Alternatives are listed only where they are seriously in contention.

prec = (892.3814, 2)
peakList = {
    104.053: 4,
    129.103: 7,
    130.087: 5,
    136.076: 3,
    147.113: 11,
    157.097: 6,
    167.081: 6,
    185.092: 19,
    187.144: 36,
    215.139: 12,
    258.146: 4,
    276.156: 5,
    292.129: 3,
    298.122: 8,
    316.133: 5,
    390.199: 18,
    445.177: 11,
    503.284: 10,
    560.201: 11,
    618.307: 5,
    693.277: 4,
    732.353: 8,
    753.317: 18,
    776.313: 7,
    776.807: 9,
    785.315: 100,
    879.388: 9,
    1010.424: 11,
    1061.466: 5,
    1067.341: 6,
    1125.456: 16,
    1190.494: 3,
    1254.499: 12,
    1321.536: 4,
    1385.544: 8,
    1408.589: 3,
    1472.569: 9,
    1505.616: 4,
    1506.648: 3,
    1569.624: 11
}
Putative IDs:
#1 TLPSMEDMM(ox)NDINEK (high)
Mods: oxidation on M9
Molecular formula: C71H118N18O29S3
Calculated monoisotopic mass: 1782.7474 Da
Matched intensity: 95%
Backbone bonds with an ion: 13 of 14
Taxon: Homo sapiens
Neutral mass: 1782.748 Da
Order taken from the database: T1-L2
Fragment assignments: 104.05 -> immonium M, 129.10 -> y1-H2O, 130.09 -> y1-NH3, 147.11 -> y1, 157.10 -> internal PS-CO, 167.08 -> internal PS-H2O, 185.09 -> internal PS, 187.14 -> a2, 215.14 -> b2, 258.15 -> y2-H2O, 276.16 -> y2, 298.12 -> internal PSM-H2O, 316.13 -> internal PSM, 390.20 -> y3, 445.18 -> internal PSME, 503.28 -> y4, 560.20 -> internal PSMED, 618.31 -> y5, 693.28 -> y11++, 732.35 -> y6, 753.32 -> y13-CH4SO++, 776.31 -> y13-H2O++, 776.81 -> y13-NH3++, 785.32 -> y13++, 879.39 -> y7, 1010.42 -> y8, 1125.46 -> y9, 1190.49 -> y10-CH4SO, 1254.50 -> y10, 1321.54 -> y11-CH4SO, 1385.54 -> y11, 1472.57 -> y12, 1505.62 -> y13-CH4SO, 1569.62 -> y13

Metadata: In terms of species, the sample is from Homo sapiens. Conditions of this sample: method: Q Exactive, LC-MS/MS. Ions fragmented via HCD.